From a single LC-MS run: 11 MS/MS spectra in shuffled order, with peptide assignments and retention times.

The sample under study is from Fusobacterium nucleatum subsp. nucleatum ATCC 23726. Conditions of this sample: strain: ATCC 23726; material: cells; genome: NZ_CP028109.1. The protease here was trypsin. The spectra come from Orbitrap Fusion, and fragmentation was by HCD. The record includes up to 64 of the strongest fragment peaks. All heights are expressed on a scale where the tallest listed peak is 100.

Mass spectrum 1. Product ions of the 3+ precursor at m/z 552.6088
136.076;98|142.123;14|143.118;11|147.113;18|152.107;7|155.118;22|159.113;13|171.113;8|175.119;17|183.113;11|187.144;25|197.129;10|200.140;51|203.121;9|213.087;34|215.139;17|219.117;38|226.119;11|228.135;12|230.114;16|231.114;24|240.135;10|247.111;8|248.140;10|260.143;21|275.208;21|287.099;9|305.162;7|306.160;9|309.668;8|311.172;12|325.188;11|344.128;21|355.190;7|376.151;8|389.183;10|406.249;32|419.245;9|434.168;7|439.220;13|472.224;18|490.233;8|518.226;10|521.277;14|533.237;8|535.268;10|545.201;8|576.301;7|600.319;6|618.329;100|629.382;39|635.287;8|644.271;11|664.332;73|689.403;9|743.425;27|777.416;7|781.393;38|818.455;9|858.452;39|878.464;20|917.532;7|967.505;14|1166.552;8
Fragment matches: y1 +K at 147.11; y2 +K at 275.21; y3 +M at 406.25; y4 +D at 521.28; y5 +P at 618.33; y5^2+ at 309.67; y6 +Y at 781.39; y10 at 1166.55; b2 +LT at 215.14; y5-H2O at 600.32; b2-H2O at 197.13; b3-H2O at 325.19; a2 at 187.14; GDN internal at 287.10; PDM internal at 344.13; YPD internal at 376.15; FGDN internal at 434.17; PDMK internal at 472.22; imm. Y at 136.08
Best match: LTQFGDNVYPDMKK, 99%
Likely interfering peptide: M[+15.9949]VDNPIIMR, charge 2, m/z 552.78; its peaks: y1 at 175.12; b2 at 247.11; y2 at 306.16; y3 at 419.25; y5 at 629.38; y6 at 743.43; y7 at 858.45
RT: 66.5 min

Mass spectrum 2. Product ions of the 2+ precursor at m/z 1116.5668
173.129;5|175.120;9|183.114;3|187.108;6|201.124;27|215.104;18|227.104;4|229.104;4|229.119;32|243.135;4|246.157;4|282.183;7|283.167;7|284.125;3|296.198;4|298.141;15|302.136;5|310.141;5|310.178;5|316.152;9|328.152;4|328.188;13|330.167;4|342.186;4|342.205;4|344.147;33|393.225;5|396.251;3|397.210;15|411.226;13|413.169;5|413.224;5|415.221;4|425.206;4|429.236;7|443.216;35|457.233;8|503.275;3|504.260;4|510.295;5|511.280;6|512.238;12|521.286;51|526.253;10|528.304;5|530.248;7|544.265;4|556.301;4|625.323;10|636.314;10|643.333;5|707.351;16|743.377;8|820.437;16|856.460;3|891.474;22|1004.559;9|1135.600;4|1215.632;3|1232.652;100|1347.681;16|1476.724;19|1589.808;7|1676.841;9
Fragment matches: y1 +R at 175.12; y2 +A at 246.16; y3 +F at 393.23; y4 +Q at 521.29; y5 +D at 636.31; y6 +A at 707.35; y7 +L at 820.44; y8 +A at 891.47; y9 +L at 1004.56; y10 +M at 1135.60; y11 +P at 1232.65; y12 +D at 1347.68; y13 +E at 1476.72; y14 +I at 1589.81; y15 +S at 1676.84; b2 +VD at 215.10; b3 +I at 328.19; b4 +D at 443.22; b5 +L at 556.30; b6 +S at 643.33; y4-H2O at 503.28; y4-NH3 at 504.26; y11-NH3 at 1215.63; b3-H2O at 310.18; b4-H2O at 425.21; b6-H2O at 625.32; a2 at 187.11; a4 at 415.22; a5 at 528.30; LS-CO internal at 173.13; LS-H2O internal at 183.11; LS internal at 201.12; PM internal at 229.10; DI internal at 229.12; IE internal at 243.14; DLS-H2O internal at 298.14; DLS internal at 316.15; SIE internal at 330.17; PML internal at 342.19; IDL internal at 342.21; DID internal at 344.15; PMLA internal at 413.22; IDLS internal at 429.24; DIDL internal at 457.23
Best match: VDIDLSIEDPMLALADQFAR, 99%
RT: 132.2 min

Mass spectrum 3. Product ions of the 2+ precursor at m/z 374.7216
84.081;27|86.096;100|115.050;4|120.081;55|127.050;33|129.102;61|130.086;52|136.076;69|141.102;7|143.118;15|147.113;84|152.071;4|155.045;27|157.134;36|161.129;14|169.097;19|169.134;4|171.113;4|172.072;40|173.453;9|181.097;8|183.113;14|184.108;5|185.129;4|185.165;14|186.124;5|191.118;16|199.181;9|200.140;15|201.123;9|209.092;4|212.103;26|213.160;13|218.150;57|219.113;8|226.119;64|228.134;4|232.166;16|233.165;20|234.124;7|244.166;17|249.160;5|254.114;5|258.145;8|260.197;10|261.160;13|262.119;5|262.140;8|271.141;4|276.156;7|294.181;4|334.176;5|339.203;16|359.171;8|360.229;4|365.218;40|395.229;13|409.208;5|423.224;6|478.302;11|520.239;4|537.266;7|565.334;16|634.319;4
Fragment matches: y1 +K at 147.11; y2 +A at 218.15; y3 +F at 365.22; y4 +I at 478.30; b2 +GN at 172.07; b3 +V at 271.14; y1-H2O at 129.10; y1-NH3 at 130.09; y2-H2O at 200.14; y2-NH3 at 201.12; b2-NH3 at 155.05; b3-NH3 at 254.11; VI-CO internal at 185.17; FA-CO internal at 191.12; VI internal at 213.16; FA internal at 219.11; IF-CO internal at 233.17; IF internal at 261.16; VIF internal at 360.23; imm. K-NH3 at 84.08; imm. L/I at 86.10; imm. F at 120.08
Best match: GNVIFAK, 99%
RT: 51.5 min

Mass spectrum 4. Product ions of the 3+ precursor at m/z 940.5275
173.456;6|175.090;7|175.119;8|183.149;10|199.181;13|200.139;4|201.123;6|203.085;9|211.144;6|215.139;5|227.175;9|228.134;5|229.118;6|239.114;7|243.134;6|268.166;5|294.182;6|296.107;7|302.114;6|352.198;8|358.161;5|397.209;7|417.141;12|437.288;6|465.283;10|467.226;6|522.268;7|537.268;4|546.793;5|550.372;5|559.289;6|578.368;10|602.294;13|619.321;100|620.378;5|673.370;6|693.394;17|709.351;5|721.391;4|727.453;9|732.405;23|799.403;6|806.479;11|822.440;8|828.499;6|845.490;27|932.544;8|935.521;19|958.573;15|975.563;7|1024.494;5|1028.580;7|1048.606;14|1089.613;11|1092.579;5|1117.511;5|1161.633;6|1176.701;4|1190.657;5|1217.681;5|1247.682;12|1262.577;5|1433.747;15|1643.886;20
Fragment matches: y1 +R at 175.12; y4 +PSY at 522.27; y5 +P at 619.32; y6 +I at 732.41; y7 +L at 845.49; y8 +L at 958.57; y9 +M at 1089.61; y10 +T at 1190.66; y11 +G at 1247.68; y13 +GE at 1433.75; y15 +PL at 1643.89; y15^2+ at 822.44; b2 +IL at 227.18; b4 +TH at 465.28; b5 +L at 578.37; b6 +D at 693.39; b7 +I at 806.48; b8 +E at 935.52; b9 +L at 1048.61; b10 +K at 1176.70; y5-NH3 at 602.29; a2 at 199.18; a4 at 437.29; a5 at 550.37; PL-CO internal at 183.15; LD-CO internal at 201.12; PL internal at 211.14; LT internal at 215.14; LD internal at 229.12; TH internal at 239.11; IE internal at 243.13; PLG internal at 268.17; LTH internal at 352.20; DIE internal at 358.16; PLGE internal at 397.21; THLD internal at 467.23
Best match: ILTHLDIELKPLGEGTMLLIPPSYR, 99%
RT: 119.0 min

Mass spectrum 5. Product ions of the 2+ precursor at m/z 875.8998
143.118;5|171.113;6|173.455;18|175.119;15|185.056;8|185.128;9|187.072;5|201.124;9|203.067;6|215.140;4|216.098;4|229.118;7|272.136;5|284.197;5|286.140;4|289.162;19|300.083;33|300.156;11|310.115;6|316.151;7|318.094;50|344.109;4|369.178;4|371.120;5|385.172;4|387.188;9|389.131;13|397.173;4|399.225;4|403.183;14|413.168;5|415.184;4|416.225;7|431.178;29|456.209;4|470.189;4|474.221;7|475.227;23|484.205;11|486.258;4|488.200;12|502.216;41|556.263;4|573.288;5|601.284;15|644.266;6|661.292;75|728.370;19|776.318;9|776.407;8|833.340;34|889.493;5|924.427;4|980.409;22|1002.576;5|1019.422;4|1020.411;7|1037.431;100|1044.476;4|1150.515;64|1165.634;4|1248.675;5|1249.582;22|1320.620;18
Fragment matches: y1 +R at 175.12; y2 +N at 289.16; y4 +GE at 475.23; y6 +GE at 661.29; y7 +D at 776.32; y8 +G at 833.34; y9 +F at 980.41; y10 +G at 1037.43; y11 +L at 1150.52; y12 +V at 1249.58; y13 +A at 1320.62; b2 +DS at 203.07; b3 +D at 318.09; b4 +I at 431.18; b5 +A at 502.22; b6 +V at 601.28; y2-NH3 at 272.14; y6-NH3 at 644.27; y10-H2O at 1019.42; y10-NH3 at 1020.41; b2-H2O at 185.06; b3-H2O at 300.08; b4-H2O at 413.17; b5-H2O at 484.21; a4 at 403.18; a5 at 474.22; a6 at 573.29; AV-CO internal at 143.12; AV internal at 171.11; IA internal at 185.13; GE internal at 187.07; DI-CO internal at 201.12; DI internal at 229.12; IAV internal at 284.20; DIA internal at 300.16; SDI internal at 316.15; SDIA internal at 387.19; DIAV internal at 399.23
Best match: DSDIAVLGFGDGEGENR, 99%
RT: 88.9 min

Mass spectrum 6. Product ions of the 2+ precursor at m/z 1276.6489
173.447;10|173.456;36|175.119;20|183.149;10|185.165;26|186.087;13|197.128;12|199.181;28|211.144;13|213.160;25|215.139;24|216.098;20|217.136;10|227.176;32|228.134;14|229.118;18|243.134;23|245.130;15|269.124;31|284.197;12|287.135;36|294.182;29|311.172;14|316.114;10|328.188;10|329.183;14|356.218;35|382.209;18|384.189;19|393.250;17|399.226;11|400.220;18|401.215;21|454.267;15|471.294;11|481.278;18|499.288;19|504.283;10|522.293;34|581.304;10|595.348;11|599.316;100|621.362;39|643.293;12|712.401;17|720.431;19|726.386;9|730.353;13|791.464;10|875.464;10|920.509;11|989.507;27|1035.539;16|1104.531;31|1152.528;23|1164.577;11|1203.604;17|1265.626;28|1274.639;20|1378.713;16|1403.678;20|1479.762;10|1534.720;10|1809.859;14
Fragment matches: y2 +FK at 294.18; y3 +V at 393.25; y4 +E at 522.29; y5 +V at 621.36; y6 +V at 720.43; y7 +A at 791.46; y8 +E at 920.51; y9 +D at 1035.54; y10 +E at 1164.58; y11 +T at 1265.63; y12 +L at 1378.71; y13 +T at 1479.76; b2 +LV at 213.16; b3 +A at 284.20; b5 +NT at 499.29; y4-H2O at 504.28; b5-H2O at 481.28; b6-NH3 at 595.35; b7-NH3 at 726.39; a2 at 185.17; a5 at 471.29; ANT-H2O internal at 269.12; ANT internal at 287.14; NTL-H2O internal at 311.17; DEA internal at 316.11; VVE internal at 328.19; NTL internal at 329.18; EAVV internal at 399.23; ANTL internal at 400.22
Best match: LVANTLMNDTTLTEDEAVVEVFK, 99%
RT: 122.2 min

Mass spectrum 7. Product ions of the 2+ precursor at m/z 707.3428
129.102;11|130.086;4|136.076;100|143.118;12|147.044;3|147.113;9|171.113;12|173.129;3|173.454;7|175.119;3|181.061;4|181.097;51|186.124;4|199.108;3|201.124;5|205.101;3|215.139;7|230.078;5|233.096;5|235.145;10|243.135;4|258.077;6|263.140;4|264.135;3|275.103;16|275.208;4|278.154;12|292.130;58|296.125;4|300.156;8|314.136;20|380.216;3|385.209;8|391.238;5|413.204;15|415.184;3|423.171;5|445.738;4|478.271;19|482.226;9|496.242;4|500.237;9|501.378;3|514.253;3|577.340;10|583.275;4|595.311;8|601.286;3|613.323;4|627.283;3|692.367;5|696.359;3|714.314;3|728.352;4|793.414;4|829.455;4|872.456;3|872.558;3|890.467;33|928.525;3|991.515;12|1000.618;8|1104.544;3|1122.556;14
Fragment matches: y1 +K at 147.11; y2 +M at 278.15; y3 +I at 391.24; y4 +S at 478.27; y5 +V at 577.34; y6 +D at 692.37; y7 +T at 793.41; y8 +P at 890.47; y8^2+ at 445.74; y9 +T at 991.52; y10 +M at 1122.56; b2 +YQ at 292.13; b3 +M at 423.17; y1-H2O at 129.10; y1-NH3 at 130.09; y8-H2O at 872.46; y10-H2O at 1104.54; b2-NH3 at 275.10; a2 at 264.14; TP-CO internal at 171.11; SI-CO internal at 173.13; TP-H2O internal at 181.10; TP internal at 199.11; SI internal at 201.12; MT-CO internal at 205.10; MT internal at 233.10; PTD-H2O internal at 296.13; TPT internal at 300.16; PTD internal at 314.14; PTDV internal at 413.20; TPTD internal at 415.18; PTDVS internal at 500.24; PTDVSI internal at 613.32; imm. Y at 136.08
Best match: YQMTPTDVSIMK, 99%
RT: 76.3 min

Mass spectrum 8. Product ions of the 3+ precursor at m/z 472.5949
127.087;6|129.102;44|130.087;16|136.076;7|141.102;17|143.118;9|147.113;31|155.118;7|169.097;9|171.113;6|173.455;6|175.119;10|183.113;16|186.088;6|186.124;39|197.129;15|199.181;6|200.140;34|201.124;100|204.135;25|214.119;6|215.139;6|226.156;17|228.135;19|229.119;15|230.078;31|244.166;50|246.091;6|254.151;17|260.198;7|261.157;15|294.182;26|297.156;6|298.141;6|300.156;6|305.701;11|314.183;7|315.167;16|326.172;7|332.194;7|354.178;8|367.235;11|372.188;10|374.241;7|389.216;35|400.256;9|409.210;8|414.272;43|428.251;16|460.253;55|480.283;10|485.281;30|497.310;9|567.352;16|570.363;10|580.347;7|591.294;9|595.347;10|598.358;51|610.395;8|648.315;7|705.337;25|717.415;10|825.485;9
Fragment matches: y1 +K at 147.11; y2 +G at 204.14; y3 +Q at 332.19; y4 +G at 389.22; y5 +A at 460.25; y6 +M at 591.29; y7 +G at 648.32; y8 +G at 705.34; b2 +KG at 186.12; b3 +E at 315.17; b4 +I at 428.25; b6 +LG at 598.36; b9 +LGG at 825.49; y1-H2O at 129.10; y1-NH3 at 130.09; y3-H2O at 314.18; y4-NH3 at 372.19; b2-NH3 at 169.10; b3-H2O at 297.16; b3-NH3 at 298.14; b6-H2O at 580.35; a4 at 400.26; a6 at 570.36; GLG internal at 228.14; GGM internal at 246.09; GEI internal at 300.16
Best match: KGEILGLGGMAGQGK, 98%
RT: 67.9 min

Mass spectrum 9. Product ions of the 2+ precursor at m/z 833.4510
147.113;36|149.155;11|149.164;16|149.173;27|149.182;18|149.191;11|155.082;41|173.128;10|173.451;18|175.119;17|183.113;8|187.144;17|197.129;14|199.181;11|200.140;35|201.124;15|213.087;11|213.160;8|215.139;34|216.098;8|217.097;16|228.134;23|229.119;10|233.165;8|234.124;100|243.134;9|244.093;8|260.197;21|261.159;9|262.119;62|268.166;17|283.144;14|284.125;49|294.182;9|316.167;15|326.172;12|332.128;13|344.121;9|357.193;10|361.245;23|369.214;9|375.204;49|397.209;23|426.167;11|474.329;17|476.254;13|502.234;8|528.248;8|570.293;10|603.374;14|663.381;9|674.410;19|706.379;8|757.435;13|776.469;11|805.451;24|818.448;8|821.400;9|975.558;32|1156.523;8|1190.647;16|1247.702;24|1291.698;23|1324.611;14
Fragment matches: y1 +K at 147.11; y2 +I at 260.20; y3 +T at 361.25; y4 +I at 474.33; y5 +E at 603.37; y6 +A at 674.41; y7 +M at 805.45; y9 +GI at 975.56; y11 +SQ at 1190.65; y12 +T at 1291.70; b2 +NF at 262.12; b3 +L at 375.20; b4 +T at 476.25; b3-H2O at 357.19; a2 at 234.12; IMA internal at 316.17; MAE internal at 332.13
Best match: NFLTSQGIMAEITIK, 99%
RT: 113.7 min

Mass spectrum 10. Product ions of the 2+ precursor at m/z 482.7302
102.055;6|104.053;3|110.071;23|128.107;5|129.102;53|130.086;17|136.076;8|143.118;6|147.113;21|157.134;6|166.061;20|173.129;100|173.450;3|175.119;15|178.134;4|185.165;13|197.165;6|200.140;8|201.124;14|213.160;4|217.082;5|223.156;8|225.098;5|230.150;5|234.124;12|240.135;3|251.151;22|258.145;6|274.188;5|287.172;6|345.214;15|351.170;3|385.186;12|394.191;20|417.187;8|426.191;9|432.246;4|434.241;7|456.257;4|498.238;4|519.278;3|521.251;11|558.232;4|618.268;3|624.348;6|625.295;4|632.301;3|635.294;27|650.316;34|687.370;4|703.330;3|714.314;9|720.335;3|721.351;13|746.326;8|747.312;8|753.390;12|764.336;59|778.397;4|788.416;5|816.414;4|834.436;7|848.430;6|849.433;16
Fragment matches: y1 +R at 175.12; y2 +V at 274.19; y4 +SC[+57.0215] at 521.25; y5 +N at 635.29; y6 +E at 764.34; b2 +SI at 201.12; y5-NH3 at 618.27; y6-H2O at 746.33; y6-NH3 at 747.31; a2 at 173.13; imm. E at 102.06
Best match: SIENSC[+57.0215]VR, 98%
RT: 31.8 min

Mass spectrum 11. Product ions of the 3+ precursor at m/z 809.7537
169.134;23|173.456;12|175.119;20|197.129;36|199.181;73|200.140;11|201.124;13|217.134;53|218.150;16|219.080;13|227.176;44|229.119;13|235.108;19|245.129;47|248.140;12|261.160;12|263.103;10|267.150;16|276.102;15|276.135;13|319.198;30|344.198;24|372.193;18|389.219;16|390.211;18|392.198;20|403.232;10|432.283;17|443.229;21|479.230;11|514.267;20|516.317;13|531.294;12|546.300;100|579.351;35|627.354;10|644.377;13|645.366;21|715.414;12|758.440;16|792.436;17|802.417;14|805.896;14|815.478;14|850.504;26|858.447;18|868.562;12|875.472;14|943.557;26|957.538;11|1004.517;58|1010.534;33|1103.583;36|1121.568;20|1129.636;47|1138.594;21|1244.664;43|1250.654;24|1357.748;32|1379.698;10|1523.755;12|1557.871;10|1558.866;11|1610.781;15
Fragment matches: y2 +AK at 218.15; y3 +T at 319.20; y4 +L at 432.28; y5 +F at 579.35; y8 +GTI at 850.50; y9 +C[+57.0215] at 1010.53; y10 +Q at 1138.59; b2 +QF at 276.14; b3 +L at 389.22; b5 +AA at 531.29; b6 +L at 644.38; b7 +A at 715.41; y2-H2O at 200.14; y2-NH3 at 201.12; y10-NH3 at 1121.57; b3-NH3 at 372.19; b4-NH3 at 443.23; b5-NH3 at 514.27; b6-NH3 at 627.35; a2 at 248.14; AM[+15.9949]G internal at 276.10; FLAA internal at 403.23
Best match: QFLAALAM[+15.9949]GAEGIQC[+57.0215]GTIFLTAK, 99%
RT: 125.6 min